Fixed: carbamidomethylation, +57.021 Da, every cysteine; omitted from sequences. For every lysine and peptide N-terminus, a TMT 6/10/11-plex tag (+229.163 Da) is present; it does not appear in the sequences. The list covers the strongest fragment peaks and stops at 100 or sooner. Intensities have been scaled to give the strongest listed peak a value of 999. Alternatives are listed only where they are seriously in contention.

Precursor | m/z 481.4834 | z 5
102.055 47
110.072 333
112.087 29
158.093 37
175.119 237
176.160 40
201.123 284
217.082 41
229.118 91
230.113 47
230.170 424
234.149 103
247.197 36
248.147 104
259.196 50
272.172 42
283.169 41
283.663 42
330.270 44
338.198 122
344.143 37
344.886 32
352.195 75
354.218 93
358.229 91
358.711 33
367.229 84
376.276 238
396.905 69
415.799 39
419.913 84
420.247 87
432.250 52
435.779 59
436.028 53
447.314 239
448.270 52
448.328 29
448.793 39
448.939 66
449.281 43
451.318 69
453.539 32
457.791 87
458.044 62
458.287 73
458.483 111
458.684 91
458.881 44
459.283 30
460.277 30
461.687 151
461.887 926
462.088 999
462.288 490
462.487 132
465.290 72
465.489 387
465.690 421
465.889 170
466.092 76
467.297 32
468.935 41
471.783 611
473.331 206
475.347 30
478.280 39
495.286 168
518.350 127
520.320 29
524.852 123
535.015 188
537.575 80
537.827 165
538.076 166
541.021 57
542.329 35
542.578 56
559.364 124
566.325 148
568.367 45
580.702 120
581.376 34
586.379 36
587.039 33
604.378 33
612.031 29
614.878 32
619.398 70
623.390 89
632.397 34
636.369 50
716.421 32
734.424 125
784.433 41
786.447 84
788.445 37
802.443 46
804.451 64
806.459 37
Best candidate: QHAHKQS[+79.9663]FAKPK (prob. 99%)
Modifications: phosphorylation on S7
Theoretical neutral mass: 2402.3759 Da
Share of listed intensity explained: 43%
Cleavages seen: 11 of 11
From protein: Twinfilin-1 (Twf1, Q91YR1)
Position in protein: 316-327
Organism: Mus musculus
Measured neutral mass: 2402.381 Da
Stretches of unproven order: none
Assignments:
ion	m/z
immonium H	110.072
tag ion	230.170
b2++	248.147
b3++	283.663
b4++	352.195
b5+++	354.218
b1+	358.229
y1+	376.276
b6+++	396.905
y3++	415.799
y4++	451.318
precursor-H3PO4^5	461.887
precursor-H3PO4^5 isotope	462.088
precursor-H3PO4^5 2nd isotope	462.288
precursor-H3PO4^5 3rd isotope	462.487
a2+	467.297
y2+	473.331
b2+	495.286
y5++	524.852
y6-H3PO4++	559.364
b3+	566.325
y7-H3PO4++	623.390

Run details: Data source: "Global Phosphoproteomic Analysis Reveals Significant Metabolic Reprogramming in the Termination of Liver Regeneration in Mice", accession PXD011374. Sample origin: Mus musculus. The study maps protein phosphorylation in mouse liver at day 5 after partial hepatectomy, the termination phase of liver regeneration. It compares this with control liver. Samples were TMT-labelled and pooled, fractionated by high-pH reverse-phase chromatography, and phosphopeptides were enriched before LC-MS/MS. For digestion, trypsin was used. MS/MS on Q Exactive Plus, fragmentation by HCD.